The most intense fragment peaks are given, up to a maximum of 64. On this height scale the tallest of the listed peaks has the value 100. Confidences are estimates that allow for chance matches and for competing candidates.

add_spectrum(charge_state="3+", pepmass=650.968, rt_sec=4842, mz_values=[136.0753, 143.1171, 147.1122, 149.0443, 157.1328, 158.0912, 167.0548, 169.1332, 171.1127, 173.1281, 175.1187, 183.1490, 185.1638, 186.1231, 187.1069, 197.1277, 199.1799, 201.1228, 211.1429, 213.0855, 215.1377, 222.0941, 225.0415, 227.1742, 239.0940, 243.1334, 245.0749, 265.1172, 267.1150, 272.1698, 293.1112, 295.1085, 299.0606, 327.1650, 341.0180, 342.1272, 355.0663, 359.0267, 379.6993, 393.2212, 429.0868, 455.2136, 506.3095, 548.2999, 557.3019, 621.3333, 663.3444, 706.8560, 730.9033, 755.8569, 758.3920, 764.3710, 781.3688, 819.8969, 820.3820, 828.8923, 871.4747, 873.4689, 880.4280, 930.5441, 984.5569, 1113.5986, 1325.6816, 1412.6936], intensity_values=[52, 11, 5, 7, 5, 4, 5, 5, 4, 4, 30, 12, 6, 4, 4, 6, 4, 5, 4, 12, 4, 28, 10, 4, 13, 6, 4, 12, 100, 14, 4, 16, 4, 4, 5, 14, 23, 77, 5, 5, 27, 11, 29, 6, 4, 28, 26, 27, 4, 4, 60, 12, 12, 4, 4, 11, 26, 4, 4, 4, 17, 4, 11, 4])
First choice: MYEDSPDELIHDLFAR
Confidence in the match: 0.99
Monoisotopic mass: 1949.8829 Da | Share of listed intensity explained: 64% | Bonds covered: 12 of 15 | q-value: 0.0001
Peak labels:
ion	m/z
immonium Y	136.0753
y1-NH3	158.0912
y1	175.1187
int LI-CO	199.1799
int PD	213.0855
int EL-CO	215.1377
int LI	227.1742
int EL	243.1334
int ED	245.0749
int YE-CO	265.1172
a2	267.1150
int YE	293.1112
b2	295.1085
int PDE	342.1272
y6^2+	379.6993
y3	393.2212
int PDEL	455.2136
y4	506.3095
y9-H2O^2+	548.2999
y9^2+	557.3019
y5	621.3333
y11^2+	663.3444
y12^2+	706.8560
y13-NH3^2+	755.8569
y6	758.3920
y13^2+	764.3710
y14-H2O^2+	819.8969
y14-NH3^2+	820.3820
y14^2+	828.8923
y7	871.4747
y8	984.5569
y9	1113.5986
y11	1325.6816
y12	1412.6936

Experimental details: In terms of species, the sample is from Moorella thermoacetica ATCC 39073. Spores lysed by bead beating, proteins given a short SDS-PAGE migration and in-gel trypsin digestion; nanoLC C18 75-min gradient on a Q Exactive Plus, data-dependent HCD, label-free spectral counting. Experimental condition: strain: ATCC 39073; material: spores; treatment: sporulation at 55 °C; medium: meat liver agar; extract: total spore protein extract. The protease here was trypsin. Fragmentation: HCD; instrument: Exactive Plus.